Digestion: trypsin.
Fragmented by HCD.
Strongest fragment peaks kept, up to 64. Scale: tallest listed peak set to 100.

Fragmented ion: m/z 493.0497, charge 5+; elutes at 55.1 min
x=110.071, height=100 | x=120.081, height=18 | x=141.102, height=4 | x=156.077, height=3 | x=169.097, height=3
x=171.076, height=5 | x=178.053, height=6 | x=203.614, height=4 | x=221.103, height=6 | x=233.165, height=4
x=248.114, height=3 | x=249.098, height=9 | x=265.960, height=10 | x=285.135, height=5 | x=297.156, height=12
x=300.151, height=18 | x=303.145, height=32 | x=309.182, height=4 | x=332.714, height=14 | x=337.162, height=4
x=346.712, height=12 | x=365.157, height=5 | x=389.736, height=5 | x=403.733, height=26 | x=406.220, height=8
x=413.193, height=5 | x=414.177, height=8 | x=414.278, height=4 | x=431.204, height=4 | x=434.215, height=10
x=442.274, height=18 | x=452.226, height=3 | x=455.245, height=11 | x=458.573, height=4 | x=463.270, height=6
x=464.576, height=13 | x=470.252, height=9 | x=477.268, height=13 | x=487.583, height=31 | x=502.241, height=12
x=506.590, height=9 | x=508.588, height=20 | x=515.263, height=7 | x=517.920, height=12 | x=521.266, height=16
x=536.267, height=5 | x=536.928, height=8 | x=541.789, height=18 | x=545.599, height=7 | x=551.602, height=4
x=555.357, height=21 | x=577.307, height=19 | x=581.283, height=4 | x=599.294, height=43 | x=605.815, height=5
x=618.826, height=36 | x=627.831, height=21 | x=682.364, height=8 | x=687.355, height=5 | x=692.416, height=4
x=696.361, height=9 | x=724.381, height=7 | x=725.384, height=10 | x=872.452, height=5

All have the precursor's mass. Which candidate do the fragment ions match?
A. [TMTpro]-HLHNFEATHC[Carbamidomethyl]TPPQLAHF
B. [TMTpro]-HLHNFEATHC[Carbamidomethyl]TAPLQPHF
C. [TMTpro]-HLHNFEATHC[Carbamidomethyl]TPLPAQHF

C: [TMTpro]-HLHNFEATHC[Carbamidomethyl]TPLPAQHF.

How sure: 99%
Identified fragments:
110.07	immonium H
120.08	immonium F
141.10	int PA-CO
169.10	int PA
285.14	y(2)-H2O+
297.16	int PAQ
300.15	y(5)++
303.15	y(2)+
337.16	int AQH
346.71	b(3)++
403.73	b(4)++
413.19	y(3)-H2O+
414.18	y(3)-NH3+
414.28	a(1)+
431.20	y(3)+
434.22	int PAQH
442.27	b(1)+
464.58	b(9)+++
477.27	b(5)++
502.24	y(4)+
517.92	b(10)+++
541.79	b(6)++
551.60	b(11)+++
555.36	b(2)+
577.31	b(7)++
599.29	y(5)+
618.83	b(8)-H2O++
627.83	b(8)++
687.36	b(9)-H2O++
692.42	b(3)+
696.36	b(9)++